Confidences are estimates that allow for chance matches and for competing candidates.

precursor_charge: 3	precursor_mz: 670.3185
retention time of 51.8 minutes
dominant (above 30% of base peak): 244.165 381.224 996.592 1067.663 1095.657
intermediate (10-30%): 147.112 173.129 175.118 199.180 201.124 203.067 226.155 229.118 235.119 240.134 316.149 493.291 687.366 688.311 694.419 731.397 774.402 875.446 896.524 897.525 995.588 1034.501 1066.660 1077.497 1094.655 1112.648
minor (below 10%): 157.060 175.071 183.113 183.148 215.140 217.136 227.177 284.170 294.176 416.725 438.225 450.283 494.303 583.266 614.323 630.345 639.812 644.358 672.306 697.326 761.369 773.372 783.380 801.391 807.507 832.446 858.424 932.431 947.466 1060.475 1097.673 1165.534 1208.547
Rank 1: unknown

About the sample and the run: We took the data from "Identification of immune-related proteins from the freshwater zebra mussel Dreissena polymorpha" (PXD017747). The origin of the sample is Dreissena polymorpha. Digest: trypsin. The spectra were recorded on Q Exactive HF.